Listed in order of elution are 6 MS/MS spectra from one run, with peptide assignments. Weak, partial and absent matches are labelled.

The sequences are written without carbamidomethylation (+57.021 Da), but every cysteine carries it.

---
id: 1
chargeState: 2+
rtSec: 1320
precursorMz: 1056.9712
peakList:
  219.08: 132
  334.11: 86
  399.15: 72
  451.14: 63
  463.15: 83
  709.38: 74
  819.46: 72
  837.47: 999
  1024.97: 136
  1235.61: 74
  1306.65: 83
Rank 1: M(ox)ADEAGSEAGPEDPRGAHATK
Est. probability: 90%
Other candidates: none in contention
Molecular formula: C84H133N27O35S
Calculated monoisotopic mass: 2111.9178 Da
Precursor error: +4.7 ppm
Source protein: Fibrinogen alpha chain (FGA, A0A3Q2HTG2)
Observed mass: 2111.928 Da
Order taken from the database: M1-A2, A5-E8, G10-D13, P14-K21
Assignments: b2 = 219.08, b3 = 334.11, b4-CH4SO = 399.15, b4 = 463.15, y8-H2O = 819.46, y8 = 837.47, precursor-CH4SO++ = 1024.97, y12 = 1235.61, y13 = 1306.65

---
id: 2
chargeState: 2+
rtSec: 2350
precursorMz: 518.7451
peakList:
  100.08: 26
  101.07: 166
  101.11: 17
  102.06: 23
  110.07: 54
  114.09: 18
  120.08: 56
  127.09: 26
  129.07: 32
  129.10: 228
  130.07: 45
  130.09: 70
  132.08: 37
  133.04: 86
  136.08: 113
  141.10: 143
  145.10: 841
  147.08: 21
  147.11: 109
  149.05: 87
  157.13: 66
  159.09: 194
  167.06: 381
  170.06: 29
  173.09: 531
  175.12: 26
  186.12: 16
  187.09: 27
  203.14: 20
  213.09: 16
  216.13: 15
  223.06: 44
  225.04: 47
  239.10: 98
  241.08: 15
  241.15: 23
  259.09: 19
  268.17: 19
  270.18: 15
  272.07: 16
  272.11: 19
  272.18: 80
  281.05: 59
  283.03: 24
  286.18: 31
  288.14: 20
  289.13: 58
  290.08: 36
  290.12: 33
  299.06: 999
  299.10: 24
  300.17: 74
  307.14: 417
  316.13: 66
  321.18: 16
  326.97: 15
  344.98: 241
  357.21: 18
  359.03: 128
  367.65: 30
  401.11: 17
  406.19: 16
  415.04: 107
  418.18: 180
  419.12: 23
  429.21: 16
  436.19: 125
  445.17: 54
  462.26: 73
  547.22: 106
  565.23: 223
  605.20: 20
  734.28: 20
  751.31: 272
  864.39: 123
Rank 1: unidentified
Observed mass: 1035.476 Da

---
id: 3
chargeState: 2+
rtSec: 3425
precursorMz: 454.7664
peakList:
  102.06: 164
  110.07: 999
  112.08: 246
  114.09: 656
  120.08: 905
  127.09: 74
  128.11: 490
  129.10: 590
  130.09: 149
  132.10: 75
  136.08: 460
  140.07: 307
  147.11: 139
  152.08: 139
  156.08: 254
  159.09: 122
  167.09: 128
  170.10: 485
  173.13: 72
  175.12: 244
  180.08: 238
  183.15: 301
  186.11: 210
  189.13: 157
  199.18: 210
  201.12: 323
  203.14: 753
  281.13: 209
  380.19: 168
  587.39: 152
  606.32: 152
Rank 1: none found
Observed mass: 907.518 Da

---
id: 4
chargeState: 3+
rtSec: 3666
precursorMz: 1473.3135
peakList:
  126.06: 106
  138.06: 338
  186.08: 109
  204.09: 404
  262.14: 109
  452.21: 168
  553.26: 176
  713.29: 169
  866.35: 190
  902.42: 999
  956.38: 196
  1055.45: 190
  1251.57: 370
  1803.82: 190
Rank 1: WEYCNIPSCTSSSVPTEITDASEPPEQTPVVQDCYQDK
Est. probability: 60%
Other candidates: none in contention
Observed mass: 4416.919 Da
Assignments: y2 = 262.14, int. PPEQ = 452.21, y4 = 553.26, y5 = 713.29, b6 = 866.35, y15++ = 902.42, y7 = 956.38, y8 = 1055.45, y10 = 1251.57, y15 = 1803.82

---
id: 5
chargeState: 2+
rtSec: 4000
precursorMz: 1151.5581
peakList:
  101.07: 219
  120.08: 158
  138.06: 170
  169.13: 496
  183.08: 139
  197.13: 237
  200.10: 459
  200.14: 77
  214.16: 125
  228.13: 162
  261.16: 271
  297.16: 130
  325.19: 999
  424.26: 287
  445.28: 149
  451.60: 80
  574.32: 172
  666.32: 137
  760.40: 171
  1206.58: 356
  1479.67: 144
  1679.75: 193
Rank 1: AQPVQVAEGSEPDSFWEALGGK
Est. probability: 90%
Other candidates: none in contention
Molecular formula: C102H152N26O35
Calculated monoisotopic mass: 2301.0913 Da
Precursor error: +4.5 ppm
Observed mass: 2301.102 Da
Order taken from the database: A1-Q2, V4-V6, A7-E8, G9-E11, P12-F15, A18-L19, G20-K22
Assignments: imm. Q = 101.07, imm. F = 120.08, int. PV-CO = 169.13, b2-NH3 = 183.08, int. PV = 197.13, b2 = 200.10, int. VQ-CO = 200.14, int. VQ = 228.13, y3 = 261.16, b3 = 297.16, int. QPV = 325.19, int. PVQV = 424.26, y5 = 445.28, y6 = 574.32, y7 = 760.40, y11 = 1206.58, y14 = 1479.67, y16 = 1679.75

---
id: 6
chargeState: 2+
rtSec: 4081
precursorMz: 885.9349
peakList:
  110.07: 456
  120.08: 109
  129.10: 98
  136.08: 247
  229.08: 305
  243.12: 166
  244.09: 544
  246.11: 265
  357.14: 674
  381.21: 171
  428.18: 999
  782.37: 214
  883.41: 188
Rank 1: (ac)-ADQAFVTLTTNDAYAK
Est. probability: 90%
Other candidates: none in contention
Molecular formula: C78H119N19O28
Calculated monoisotopic mass: 1769.8472 Da
Precursor error: +4.5 ppm
Source protein: glycogenin glucosyltransferase (GYG1, A0A9L0SQX5)
Observed mass: 1769.855 Da
Order taken from the database: A1-D2, F5-L8, T10-A13, Y14-K16
Assignments: imm. F = 120.08, y1-H2O = 129.10, imm. Y = 136.08, b2 = 229.08, int. DQ = 244.09, b3 = 357.14, y3 = 381.21, b4 = 428.18, y7 = 782.37, y8 = 883.41

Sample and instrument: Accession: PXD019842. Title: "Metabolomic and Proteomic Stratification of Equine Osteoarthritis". The biological material was derived from Equus caballus. Synovial fluid from horses with varying osteoarthritis severity was analysed by label-free proteomics, both native and after ProteoMiner depletion. The study aims to find protein markers that stratify osteoarthritis severity. Experimental condition: material: synovial fluid; extract: ProteoMiner depleted. Digestion of the proteins employed trypsin. Instrument | Q Exactive.